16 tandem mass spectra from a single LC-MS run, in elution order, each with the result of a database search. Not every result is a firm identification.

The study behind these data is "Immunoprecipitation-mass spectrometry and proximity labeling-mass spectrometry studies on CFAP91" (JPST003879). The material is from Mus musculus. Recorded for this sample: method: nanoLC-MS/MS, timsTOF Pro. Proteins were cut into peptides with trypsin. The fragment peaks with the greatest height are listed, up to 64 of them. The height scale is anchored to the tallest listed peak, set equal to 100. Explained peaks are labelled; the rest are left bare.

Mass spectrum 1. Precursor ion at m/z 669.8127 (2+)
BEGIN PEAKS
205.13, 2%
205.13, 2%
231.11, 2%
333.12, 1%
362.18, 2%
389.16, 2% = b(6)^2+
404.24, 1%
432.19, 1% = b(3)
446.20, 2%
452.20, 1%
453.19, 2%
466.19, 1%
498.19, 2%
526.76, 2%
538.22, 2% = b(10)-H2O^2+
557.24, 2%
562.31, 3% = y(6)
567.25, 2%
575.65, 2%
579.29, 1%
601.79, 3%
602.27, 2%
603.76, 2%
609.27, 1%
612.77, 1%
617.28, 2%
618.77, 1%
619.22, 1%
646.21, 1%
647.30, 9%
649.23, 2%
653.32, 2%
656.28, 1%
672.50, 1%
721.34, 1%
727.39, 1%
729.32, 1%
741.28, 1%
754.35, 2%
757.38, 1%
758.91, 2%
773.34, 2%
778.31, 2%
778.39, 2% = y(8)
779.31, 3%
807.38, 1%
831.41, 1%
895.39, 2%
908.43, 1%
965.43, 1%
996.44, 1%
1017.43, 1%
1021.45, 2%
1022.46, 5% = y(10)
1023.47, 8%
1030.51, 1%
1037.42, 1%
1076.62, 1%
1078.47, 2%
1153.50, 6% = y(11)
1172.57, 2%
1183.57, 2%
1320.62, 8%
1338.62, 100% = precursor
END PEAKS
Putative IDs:
#1 [Carbamidomethyl]-KMDETDASSAVK, speculative, 30%
#2 K[Carbamidomethyl]MDETDASSAVK, speculative, 10%
Positional isomers that this scan does not fully resolve.

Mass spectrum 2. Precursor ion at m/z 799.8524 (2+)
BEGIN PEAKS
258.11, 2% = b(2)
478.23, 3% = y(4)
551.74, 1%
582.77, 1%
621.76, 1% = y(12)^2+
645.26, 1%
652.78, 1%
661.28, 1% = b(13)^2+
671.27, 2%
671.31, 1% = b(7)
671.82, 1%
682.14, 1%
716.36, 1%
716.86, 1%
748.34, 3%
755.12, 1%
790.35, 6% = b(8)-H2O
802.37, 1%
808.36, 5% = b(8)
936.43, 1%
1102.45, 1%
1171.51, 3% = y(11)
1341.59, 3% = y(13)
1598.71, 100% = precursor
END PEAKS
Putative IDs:
#1 [Carbamidomethyl]-AEVAAGDHPTDAEMK, fair, 65%
#2 AE[Carbamidomethyl]VAAGDHPTDAEMK, speculative, 5%
Positional isomers that this scan does not fully resolve.

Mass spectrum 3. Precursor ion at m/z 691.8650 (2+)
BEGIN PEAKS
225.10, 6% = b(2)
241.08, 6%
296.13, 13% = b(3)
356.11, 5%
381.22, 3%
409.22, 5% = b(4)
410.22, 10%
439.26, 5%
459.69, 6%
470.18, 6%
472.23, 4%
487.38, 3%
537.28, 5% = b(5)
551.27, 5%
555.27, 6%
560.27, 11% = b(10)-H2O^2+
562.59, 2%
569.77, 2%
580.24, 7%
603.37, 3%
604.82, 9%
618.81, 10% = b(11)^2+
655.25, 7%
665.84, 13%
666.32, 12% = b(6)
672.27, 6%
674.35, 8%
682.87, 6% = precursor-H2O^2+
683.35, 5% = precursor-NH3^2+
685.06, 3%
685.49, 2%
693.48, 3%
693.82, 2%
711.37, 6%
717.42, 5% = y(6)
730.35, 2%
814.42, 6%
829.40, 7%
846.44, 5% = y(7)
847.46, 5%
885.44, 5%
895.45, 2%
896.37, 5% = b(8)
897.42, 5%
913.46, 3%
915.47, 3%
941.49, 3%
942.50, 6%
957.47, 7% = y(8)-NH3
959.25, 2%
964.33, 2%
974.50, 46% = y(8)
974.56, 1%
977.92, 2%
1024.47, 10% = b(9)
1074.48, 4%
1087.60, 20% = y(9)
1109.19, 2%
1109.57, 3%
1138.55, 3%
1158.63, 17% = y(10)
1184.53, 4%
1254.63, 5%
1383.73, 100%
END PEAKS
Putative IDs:
#1 SHALQEDDKLVK, firm, 99%
Formula: C59H99N17O21
Protein: Cilia- and flagella-associated protein 91 (Cfap91, Q8BRC6)

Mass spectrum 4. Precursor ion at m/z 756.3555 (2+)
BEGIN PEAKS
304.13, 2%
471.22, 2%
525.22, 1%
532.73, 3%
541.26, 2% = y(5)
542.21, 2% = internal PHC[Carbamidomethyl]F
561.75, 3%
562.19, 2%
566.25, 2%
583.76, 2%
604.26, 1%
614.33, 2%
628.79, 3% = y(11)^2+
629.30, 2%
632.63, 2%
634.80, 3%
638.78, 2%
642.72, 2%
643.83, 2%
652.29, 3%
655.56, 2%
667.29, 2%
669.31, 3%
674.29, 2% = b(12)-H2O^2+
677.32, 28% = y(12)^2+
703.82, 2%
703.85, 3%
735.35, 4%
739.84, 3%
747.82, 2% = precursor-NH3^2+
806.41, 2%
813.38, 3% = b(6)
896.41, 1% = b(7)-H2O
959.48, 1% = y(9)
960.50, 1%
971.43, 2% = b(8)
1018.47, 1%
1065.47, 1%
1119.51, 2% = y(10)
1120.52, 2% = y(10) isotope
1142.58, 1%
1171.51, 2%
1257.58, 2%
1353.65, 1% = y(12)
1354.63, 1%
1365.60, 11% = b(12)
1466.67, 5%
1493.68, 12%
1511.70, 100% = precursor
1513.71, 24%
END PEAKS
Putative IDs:
#1 [Carbamidomethyl]-TPHC[Carbamidomethyl]FLTGHGAEK, fair, 80%

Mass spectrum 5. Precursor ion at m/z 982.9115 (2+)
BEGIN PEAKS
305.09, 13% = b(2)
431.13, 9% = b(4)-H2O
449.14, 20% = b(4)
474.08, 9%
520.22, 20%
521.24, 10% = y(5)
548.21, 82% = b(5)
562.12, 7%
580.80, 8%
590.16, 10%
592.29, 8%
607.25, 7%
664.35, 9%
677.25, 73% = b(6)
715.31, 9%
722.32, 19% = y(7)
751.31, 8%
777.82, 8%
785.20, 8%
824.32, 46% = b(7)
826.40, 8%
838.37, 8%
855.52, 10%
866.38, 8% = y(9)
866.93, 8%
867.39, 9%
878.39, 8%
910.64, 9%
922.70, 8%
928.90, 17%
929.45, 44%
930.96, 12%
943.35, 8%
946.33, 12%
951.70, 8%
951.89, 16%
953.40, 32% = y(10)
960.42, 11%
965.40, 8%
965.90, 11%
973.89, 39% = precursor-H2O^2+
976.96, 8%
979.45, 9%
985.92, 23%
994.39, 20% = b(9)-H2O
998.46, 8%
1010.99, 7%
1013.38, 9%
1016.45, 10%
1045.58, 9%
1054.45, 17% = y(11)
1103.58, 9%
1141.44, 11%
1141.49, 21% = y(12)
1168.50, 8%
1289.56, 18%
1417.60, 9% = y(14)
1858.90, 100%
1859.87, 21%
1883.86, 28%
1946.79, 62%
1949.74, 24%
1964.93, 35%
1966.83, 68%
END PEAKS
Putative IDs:
#1 [Carbamidomethyl]-SC[Carbamidomethyl]SGVEFSTSGSSNTDTGK, good, 90%
Formula: C76H121N23O36S
Protein: Non-selective voltage-gated ion channel VDAC2 (Vdac2, Q60930)

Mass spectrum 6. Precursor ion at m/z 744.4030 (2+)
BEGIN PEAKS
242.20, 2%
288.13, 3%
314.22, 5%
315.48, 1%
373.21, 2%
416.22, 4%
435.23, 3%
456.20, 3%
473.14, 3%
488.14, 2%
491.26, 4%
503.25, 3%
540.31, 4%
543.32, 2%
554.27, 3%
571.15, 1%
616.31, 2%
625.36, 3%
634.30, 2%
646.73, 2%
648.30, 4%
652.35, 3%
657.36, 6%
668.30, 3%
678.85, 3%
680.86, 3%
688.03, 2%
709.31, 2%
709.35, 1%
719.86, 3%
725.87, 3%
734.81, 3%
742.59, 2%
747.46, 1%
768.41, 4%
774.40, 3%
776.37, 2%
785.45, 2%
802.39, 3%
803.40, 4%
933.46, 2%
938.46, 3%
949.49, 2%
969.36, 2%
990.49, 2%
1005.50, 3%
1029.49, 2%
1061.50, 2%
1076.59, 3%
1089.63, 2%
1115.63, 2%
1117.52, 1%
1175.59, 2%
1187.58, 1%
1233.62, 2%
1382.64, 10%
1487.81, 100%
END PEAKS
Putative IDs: no confident match

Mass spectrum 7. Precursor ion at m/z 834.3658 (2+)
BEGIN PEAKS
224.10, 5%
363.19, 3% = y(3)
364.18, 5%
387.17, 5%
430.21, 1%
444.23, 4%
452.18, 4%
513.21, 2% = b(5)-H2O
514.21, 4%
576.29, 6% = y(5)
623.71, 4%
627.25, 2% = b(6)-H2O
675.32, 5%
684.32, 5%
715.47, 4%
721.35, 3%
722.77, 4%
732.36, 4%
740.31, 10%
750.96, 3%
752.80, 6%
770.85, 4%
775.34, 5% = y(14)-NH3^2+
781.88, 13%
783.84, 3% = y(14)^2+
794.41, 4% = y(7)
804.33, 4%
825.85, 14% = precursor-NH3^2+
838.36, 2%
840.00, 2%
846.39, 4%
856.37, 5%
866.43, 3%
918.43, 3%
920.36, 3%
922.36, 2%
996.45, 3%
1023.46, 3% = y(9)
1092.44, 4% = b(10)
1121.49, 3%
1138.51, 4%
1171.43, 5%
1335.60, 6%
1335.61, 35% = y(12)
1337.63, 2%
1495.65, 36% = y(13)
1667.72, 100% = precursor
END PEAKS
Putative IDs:
#1 TAC[Carbamidomethyl]PTNNDFANVSEK, firm, 99%
Formula: C68H106N20O27S
Protein: Meiosis-specific coiled-coil domain-containing protein MEIOC (Meioc, A2AG06)

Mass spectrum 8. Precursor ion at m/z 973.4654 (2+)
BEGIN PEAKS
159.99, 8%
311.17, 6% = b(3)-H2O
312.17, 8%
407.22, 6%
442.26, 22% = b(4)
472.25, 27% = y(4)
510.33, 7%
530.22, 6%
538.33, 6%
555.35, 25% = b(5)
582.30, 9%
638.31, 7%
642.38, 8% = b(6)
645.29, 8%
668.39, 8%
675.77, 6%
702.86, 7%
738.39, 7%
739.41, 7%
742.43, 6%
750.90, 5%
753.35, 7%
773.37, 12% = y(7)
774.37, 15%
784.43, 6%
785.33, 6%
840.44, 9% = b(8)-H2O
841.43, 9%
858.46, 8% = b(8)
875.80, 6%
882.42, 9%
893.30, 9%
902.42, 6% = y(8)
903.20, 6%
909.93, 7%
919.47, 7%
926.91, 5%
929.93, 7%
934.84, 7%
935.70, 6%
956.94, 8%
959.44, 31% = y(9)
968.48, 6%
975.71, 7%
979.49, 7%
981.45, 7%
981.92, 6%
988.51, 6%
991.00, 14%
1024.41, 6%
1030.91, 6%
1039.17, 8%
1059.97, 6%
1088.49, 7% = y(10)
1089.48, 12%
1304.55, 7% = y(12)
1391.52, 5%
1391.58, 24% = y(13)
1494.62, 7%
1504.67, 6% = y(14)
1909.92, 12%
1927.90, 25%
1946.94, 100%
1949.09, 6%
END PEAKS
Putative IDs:
#1 [Carbamidomethyl]-GTILISSEEGETEANNPK, speculative, 35%

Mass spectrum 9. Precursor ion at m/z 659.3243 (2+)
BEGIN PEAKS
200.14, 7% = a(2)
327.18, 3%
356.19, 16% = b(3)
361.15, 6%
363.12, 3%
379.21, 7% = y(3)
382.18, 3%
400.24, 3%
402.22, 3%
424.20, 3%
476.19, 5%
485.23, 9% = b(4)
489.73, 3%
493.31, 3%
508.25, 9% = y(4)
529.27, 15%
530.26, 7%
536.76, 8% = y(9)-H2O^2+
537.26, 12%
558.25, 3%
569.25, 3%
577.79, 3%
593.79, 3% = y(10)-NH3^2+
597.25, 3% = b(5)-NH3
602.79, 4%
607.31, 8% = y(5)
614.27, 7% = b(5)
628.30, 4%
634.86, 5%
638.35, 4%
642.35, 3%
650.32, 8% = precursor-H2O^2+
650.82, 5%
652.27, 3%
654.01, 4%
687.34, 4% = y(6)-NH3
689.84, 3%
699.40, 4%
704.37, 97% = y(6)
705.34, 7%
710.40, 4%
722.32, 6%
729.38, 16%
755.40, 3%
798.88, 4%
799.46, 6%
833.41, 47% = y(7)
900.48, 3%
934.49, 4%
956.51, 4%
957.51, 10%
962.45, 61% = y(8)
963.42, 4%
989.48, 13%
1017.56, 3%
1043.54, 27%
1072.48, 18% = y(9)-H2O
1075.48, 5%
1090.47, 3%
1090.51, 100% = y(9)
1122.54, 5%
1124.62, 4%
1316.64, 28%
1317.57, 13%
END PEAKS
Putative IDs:
#1 [Carbamidomethyl]-GLQEEPVEGFR, fair, 65%

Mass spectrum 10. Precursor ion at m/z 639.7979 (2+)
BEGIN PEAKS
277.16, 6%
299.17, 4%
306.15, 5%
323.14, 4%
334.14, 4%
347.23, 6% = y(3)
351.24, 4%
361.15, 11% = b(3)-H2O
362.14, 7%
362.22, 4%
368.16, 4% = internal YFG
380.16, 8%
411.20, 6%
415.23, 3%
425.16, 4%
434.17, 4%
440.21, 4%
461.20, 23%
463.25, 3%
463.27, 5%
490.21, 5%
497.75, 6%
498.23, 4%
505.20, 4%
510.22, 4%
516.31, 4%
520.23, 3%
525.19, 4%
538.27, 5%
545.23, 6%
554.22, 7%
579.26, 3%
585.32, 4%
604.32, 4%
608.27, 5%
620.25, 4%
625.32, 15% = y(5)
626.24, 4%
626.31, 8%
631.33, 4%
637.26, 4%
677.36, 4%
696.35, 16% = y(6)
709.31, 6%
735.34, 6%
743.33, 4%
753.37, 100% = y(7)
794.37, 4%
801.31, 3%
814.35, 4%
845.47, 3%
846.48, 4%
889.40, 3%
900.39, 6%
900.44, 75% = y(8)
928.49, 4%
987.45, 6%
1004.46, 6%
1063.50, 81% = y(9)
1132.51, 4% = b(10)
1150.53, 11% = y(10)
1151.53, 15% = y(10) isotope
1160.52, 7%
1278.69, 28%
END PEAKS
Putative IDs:
#1 [Carbamidomethyl]-ASYFGAYDTVK, fair, 80%

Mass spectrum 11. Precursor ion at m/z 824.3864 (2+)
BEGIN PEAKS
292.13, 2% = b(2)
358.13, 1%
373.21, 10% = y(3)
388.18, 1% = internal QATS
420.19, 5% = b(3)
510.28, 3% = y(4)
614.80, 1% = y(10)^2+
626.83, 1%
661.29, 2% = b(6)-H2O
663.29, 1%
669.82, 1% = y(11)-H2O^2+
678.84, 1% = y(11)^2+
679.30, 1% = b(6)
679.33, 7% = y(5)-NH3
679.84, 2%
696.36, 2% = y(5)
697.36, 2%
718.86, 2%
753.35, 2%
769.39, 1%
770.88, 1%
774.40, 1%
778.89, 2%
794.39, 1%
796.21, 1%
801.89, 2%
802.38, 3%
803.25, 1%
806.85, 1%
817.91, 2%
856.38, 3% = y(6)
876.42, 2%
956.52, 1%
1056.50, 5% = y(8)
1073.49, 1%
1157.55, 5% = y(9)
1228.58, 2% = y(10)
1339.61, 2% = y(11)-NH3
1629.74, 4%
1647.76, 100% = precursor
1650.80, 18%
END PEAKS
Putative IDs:
#1 [Carbamidomethyl]-SFQATSLC[Carbamidomethyl]WHPTR, fair, 70%

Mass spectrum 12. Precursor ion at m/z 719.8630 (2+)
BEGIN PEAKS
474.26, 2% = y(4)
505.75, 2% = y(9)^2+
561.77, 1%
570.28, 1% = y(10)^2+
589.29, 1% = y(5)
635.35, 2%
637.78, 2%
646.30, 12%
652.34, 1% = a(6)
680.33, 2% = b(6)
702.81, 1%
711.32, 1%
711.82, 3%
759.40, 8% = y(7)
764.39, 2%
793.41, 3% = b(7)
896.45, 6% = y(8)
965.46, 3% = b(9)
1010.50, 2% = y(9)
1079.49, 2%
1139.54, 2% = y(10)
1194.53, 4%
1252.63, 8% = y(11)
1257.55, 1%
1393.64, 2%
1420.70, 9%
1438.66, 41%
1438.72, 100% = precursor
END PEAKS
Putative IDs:
#1 SVIENHLGDLEGR, firm, 99%
Formula: C60H99N19O22
Protein: Cilia- and flagella-associated protein 91 (Cfap91, Q8BRC6)

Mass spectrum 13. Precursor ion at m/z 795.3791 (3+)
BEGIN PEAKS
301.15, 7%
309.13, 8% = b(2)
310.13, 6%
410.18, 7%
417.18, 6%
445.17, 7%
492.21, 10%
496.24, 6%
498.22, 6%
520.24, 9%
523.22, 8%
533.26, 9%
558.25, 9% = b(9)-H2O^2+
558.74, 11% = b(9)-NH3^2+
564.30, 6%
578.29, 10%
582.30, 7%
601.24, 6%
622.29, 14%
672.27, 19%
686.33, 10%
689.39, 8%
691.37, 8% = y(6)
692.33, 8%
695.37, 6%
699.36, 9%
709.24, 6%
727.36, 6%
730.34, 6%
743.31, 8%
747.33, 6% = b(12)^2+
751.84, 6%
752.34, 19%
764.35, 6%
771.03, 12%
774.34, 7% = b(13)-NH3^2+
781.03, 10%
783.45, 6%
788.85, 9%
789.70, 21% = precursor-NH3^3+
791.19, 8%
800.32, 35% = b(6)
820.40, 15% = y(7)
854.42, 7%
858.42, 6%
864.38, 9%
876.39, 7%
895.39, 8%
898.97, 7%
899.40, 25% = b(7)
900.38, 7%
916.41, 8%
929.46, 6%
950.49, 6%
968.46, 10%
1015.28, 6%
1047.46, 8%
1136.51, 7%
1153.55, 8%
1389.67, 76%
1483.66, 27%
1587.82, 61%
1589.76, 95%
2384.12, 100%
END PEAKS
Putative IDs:
#1 NH[Carbamidomethyl]YQAEVFSVNFAESEEAKK, speculative, 20%
#2 [Carbamidomethyl]-NHYQAEVFSVNFAESEEAKK, speculative, 15%
Positional isomers that this scan does not fully resolve.

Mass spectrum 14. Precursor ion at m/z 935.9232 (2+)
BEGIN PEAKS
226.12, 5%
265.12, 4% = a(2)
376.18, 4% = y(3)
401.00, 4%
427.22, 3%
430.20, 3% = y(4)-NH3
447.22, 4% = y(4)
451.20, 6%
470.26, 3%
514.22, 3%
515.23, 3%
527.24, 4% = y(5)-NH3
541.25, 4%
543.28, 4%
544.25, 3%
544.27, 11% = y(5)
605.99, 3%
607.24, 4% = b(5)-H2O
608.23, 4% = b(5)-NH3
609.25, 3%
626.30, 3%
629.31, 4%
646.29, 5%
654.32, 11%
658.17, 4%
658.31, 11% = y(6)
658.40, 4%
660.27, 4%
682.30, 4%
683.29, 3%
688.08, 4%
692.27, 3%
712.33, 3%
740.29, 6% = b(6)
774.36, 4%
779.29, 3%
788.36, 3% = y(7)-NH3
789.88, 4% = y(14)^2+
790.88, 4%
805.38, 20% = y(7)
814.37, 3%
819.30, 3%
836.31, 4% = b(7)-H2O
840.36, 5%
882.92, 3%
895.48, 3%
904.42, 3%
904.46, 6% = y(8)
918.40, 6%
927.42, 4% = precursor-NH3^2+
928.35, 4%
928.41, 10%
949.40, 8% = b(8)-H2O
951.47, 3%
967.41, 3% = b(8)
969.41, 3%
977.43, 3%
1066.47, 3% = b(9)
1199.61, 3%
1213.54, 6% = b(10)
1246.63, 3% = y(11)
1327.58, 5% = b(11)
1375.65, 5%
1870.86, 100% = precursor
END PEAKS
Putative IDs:
#1 EYGFQDNLVFNPANN[Deamidated]K, speculative, 25%
#2 EYGFQDNLVFNPAN[Deamidated]NK, speculative, 5%
Positional isomers that this scan does not fully resolve.

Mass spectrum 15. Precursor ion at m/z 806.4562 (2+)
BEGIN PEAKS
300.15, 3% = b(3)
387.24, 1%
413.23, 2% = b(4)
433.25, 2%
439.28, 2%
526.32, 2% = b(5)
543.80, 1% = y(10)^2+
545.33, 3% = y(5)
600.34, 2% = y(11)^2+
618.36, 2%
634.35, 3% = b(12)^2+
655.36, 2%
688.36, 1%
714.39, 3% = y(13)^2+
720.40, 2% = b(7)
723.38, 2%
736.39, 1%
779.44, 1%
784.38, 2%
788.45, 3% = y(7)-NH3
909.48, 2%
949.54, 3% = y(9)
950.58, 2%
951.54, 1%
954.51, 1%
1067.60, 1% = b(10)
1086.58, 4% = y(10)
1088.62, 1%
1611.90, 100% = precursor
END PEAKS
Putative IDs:
#1 ALDLLHGSLFLSTPK, firm, 99%
Formula: C75H122N18O21
Protein: L-lactate dehydrogenase C chain (Ldhc, P00342)

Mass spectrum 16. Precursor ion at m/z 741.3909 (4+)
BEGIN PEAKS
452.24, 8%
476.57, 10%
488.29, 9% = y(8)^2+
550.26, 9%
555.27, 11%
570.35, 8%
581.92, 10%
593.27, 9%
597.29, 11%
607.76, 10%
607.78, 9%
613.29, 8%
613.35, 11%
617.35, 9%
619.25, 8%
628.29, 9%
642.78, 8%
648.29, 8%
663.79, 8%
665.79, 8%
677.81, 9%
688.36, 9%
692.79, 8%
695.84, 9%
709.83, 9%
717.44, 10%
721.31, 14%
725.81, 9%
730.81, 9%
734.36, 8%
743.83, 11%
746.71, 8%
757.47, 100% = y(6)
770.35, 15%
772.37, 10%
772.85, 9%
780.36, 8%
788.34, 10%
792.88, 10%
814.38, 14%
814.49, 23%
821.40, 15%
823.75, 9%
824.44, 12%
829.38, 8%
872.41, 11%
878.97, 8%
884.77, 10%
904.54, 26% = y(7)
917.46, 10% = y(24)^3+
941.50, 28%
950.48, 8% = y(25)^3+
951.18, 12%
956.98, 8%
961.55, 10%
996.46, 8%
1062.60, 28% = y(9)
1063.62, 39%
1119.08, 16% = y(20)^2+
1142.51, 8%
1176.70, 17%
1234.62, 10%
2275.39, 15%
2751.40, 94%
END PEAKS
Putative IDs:
#1 LVVWDIH[Carbamidomethyl]YPSSTSSSAISAFPFIKPR, speculative, 20%
#2 [Carbamidomethyl]-LVVWDIHYPSSTSSSAISAFPFIKPR, speculative, 15%
Positional isomers that this scan does not fully resolve.